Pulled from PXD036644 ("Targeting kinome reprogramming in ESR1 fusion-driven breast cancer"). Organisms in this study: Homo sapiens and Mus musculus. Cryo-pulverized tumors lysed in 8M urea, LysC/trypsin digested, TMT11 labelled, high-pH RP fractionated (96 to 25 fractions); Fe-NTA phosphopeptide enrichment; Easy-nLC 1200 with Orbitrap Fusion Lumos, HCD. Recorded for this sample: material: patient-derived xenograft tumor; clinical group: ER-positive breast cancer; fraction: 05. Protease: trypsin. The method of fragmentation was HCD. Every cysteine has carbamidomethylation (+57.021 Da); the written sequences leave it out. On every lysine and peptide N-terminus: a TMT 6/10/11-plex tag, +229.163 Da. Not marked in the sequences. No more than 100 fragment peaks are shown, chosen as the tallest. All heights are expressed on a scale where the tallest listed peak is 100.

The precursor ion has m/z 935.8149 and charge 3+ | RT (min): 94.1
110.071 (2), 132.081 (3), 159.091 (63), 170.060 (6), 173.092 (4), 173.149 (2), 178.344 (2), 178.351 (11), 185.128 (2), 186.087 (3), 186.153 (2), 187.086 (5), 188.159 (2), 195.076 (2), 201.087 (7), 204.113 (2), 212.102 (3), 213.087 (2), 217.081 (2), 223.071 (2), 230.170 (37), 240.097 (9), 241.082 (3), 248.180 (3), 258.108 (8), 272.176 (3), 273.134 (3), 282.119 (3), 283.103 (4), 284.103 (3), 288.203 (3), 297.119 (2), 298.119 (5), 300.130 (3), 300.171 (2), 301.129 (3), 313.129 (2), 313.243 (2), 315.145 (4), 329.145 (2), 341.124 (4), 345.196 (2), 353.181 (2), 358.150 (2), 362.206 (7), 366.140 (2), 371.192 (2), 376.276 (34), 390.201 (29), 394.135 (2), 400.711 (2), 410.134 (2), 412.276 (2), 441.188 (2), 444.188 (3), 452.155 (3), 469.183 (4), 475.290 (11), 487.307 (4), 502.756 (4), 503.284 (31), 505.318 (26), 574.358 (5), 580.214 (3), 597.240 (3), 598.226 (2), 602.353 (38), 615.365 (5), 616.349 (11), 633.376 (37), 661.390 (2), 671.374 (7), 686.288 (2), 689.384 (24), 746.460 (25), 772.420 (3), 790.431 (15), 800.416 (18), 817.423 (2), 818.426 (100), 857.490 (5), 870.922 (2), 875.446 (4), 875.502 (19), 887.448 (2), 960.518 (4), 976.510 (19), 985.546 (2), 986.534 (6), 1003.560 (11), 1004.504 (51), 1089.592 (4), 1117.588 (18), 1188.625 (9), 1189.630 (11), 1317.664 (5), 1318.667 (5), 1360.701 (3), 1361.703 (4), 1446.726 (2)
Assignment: CIVSEWIAEQGNWQEIQEK [high]
Mods: only the fixed ones; Elemental formula: C119[13C]8H195N29[15N]2O38S; Theoretical neutral mass: 2804.4209 Da; Mass error: +0.7 ppm; Share of listed intensity explained: 85%; Protein's organism: Homo sapiens; Stretches of unproven order: G11-N12
Ion assignments: 159.091 is Imm-W; 173.092 is internal AE-CO; 185.128 is internal IA; 186.087 is internal QG; 201.087 is internal AE; 217.081 is internal SE; 230.170 is whole tag; 240.097 is internal EQ-H2O; 258.108 is internal EQ; 272.176 is internal WI-CO; 273.134 is internal NW-CO; 300.130 is internal QGN; 300.171 is internal WI; 301.129 is internal NW; 315.145 is internal WQ; 329.145 is internal AEQ; 353.181 is internal QEI-H2O; 358.150 is internal GNW; 362.206 is a1+; 371.192 is internal QEI; 376.276 is y1+; 390.201 is b1+; 444.188 is internal WQE; 475.290 is a2+; 487.307 is y2-H2O+; 503.284 is b2+; 505.318 is y2+; 574.358 is a3+; 602.353 is b3+; 615.365 is y3-H2O+; 616.349 is y3-NH3+; 633.376 is y3+; 661.390 is a4+; 671.374 is b4-H2O+; 689.384 is b4+; 746.460 is y4+; 790.431 is a5+; 800.416 is b5-H2O+; 818.426 is b5+; 857.490 is y5-H2O+; 875.502 is y5+; 976.510 is a6+; 985.546 is y6-H2O+; 986.534 is y6-NH3+; 1003.560 is y6+; 1004.504 is b6+; 1089.592 is a7+; 1117.588 is b7+; 1188.625 is b8+; 1189.630 is y7+; 1317.664 is b9+; 1318.667 is b9+ iso1; 1360.701 is y9+; 1361.703 is y9+ iso1